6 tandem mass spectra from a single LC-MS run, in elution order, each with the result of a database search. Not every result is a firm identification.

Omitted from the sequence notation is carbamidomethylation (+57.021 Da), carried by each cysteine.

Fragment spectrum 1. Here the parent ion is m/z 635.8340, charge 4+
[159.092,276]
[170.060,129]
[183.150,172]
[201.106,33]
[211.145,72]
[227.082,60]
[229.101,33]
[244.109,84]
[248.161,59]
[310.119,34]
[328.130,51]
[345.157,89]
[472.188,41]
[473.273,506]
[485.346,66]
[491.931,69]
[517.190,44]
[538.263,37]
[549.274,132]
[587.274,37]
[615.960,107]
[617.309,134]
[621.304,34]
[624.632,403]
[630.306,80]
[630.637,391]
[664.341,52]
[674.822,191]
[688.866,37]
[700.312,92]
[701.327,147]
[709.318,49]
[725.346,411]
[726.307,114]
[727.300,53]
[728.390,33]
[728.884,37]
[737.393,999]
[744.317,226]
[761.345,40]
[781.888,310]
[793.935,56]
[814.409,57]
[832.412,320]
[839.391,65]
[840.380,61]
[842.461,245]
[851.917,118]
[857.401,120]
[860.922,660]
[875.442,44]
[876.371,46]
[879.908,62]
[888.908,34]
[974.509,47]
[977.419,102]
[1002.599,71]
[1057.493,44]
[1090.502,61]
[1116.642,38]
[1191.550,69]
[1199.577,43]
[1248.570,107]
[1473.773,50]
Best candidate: QVASNEDLPIPMENPYKEPLKK
Estimated confidence: probable, 90%
Mods: none; Backbone bonds with an ion: 8 of 21; Protein match: Small ribosomal subunit protein bS18m (Mrps18c, A0A061INU4); Location: 42-63; Species: Cricetulus griseus; Residues the ladder does not order: Q1-D7, M12-E13, P15-E18, P19-K22
Matched peaks: 737.393 y12++, 842.461 y14++, 744.317 b7+, 857.401 b8+, 726.307 b7-H2O+, 1002.599 y8+, 491.931 y12+++, 485.346 y4+, 839.391 b8-H2O+, 840.380 b8-NH3+, 793.935 y13++, 1473.773 y12+, 472.188 internal PMEN, 1116.642 y9+, 688.866 y11++, 728.884 y12-NH3++, 728.390 y12-H2O++
Apparently also in the isolation window: WGTLTDCVVMRDPQTK [z=3] - 244.109 b2+, 248.161 y2+, 345.157 b3+, 473.273 y4+, 875.442 y7+, 974.509 y8+

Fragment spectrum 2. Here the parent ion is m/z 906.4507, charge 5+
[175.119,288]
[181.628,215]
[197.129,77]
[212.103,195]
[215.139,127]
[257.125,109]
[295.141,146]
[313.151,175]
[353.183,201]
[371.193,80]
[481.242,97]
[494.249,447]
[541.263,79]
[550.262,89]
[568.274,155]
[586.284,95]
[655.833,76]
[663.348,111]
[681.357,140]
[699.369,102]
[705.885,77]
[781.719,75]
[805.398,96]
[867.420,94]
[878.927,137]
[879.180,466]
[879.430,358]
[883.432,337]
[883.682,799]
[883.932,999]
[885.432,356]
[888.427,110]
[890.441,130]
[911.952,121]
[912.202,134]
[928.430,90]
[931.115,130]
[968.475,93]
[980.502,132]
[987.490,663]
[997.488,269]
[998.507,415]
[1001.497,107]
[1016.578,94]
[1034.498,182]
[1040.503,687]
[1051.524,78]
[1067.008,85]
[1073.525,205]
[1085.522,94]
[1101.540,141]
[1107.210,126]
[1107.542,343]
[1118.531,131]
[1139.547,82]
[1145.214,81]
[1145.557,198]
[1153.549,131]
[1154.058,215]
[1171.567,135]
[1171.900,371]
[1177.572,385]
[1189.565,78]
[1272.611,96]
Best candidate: ELQQSLGELPNTVESLQEQVHSLLSQDHAQAMPPQDFLDR
Estimated confidence: probable, 90%
Mods: none; Backbone bonds with an ion: 18 of 39; Residues the ladder does not order: E1-Q3, Q4-S5, G7-E8, L16-V20, H21-L24, S25-Q30, P34-D39
Matched peaks: 1040.503 y27+++, 987.490 y8+, 494.249 y8++, 1177.572 y31+++, 885.432 b8+, 1107.542 y29+++ M+1, 175.119 y1+, 997.488 y26+++, 1154.058 y20++ M+1, 1073.525 y28+++, 353.183 b3-H2O+, 1145.557 y30+++ M+1, 212.103 internal PN, 313.151 internal PNT, 568.274 b5-H2O+, 295.141 internal PNT-H2O, 681.357 b6-H2O+, 1171.567 y10-H2O+, 980.502 b9-H2O+, 1118.531 y9+, 1153.549 y20++, 890.441 y7+, 215.139 a2+, 1107.210 y29+++, 257.125 internal QQ, 699.369 b6+, 481.242 b4-H2O+, 586.284 b5+, 867.420 b8-H2O+, 968.475 y25+++, 928.430 y16++, 1145.214 y30+++, 371.193 b3+, 541.263 internal PNTVE, 1189.565 y10+

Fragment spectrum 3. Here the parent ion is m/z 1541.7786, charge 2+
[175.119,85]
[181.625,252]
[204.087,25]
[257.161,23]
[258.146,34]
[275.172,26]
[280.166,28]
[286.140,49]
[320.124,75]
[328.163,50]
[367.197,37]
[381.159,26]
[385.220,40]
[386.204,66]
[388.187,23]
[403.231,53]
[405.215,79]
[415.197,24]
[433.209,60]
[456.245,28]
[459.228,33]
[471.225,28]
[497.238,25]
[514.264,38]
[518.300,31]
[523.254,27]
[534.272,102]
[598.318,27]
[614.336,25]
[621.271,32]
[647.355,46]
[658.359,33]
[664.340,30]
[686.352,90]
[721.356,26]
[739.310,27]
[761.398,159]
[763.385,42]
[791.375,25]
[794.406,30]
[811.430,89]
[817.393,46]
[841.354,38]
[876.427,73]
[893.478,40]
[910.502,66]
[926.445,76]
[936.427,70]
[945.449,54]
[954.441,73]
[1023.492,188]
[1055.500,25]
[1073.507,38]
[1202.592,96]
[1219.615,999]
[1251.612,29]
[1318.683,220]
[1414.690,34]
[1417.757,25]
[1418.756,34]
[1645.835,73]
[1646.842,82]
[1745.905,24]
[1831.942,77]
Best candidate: FDGILGMGYPSISVNNVVPVFDNLMQQK
Estimated confidence: confident, 99%
Mods: none; Backbone bonds with an ion: 16 of 27; Protein match: Cathepsin D (Ctsd, G3I4W7); Location: 191-218; Species: Cricetulus griseus; Residues the ladder does not order: F1-G3, L5-G8, P10-I12, S13-V14, P19-V20, Q27-K28
Matched peaks: 1219.615 y10+, 1318.683 y11+, 1023.492 y8+, 761.398 y6+, 534.272 y4+, 1202.592 y10-NH3+, 686.352 internal PVFDNL, 1646.842 y14+ M+1, 405.215 a4+, 1831.942 y16+, 926.445 a9+, 320.124 b3+, 954.441 b9+, 1645.835 y14+, 876.427 y7+, 936.427 b9-H2O+, 386.204 y3-NH3+, 433.209 b4+, 403.231 y3+, 328.163 internal VNN, 286.140 internal DGI, 647.355 y5+, 763.385 a8+, 385.220 y3-H2O+, 1418.756 y12+ M+1, 258.146 y2-NH3+, 459.228 internal PVFD, 1251.612 b12+, 598.318 internal PSISVN, 275.172 y2+, 791.375 b8+, 1417.757 y12+, 415.197 b4-H2O+, 257.161 y2-H2O+

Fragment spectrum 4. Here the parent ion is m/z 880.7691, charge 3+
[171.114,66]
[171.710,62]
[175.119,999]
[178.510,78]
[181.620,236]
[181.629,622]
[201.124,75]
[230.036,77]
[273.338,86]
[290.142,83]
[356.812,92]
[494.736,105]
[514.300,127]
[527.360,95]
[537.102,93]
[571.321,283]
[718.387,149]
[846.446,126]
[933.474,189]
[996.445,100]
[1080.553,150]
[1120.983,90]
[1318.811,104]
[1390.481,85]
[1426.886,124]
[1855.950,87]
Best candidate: unidentified

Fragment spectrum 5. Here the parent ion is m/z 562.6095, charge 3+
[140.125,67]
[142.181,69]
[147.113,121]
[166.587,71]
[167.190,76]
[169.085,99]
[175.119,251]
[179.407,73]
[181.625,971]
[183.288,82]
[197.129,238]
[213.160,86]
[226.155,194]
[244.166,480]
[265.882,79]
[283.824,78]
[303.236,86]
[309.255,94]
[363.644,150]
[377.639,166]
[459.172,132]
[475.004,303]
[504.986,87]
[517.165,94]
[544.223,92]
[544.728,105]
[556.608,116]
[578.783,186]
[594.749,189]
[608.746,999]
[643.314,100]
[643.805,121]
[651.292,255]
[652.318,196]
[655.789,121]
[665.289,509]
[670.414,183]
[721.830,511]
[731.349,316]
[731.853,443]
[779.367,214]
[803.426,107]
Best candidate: unidentified

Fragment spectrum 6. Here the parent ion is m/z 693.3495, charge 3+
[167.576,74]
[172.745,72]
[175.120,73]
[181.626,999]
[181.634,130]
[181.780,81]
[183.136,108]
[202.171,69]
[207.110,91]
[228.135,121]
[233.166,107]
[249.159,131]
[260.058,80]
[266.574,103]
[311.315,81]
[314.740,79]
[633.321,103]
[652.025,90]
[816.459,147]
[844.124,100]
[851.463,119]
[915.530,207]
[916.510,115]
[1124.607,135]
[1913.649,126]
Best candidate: none found

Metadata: Taxon: Cricetulus griseus. The sample: strain: CHO-K1GS (non-antibody producing); material: cell pellet; medium: CD FortiCHO with 4 mM L-glutamine; treatment: cycloheximide before harvest; dose: 100 µg/ml for 5 min; time: 96 h (exponential phase). Digestion: trypsin. Instrument: Orbitrap Eclipse; fragmentation: HCD.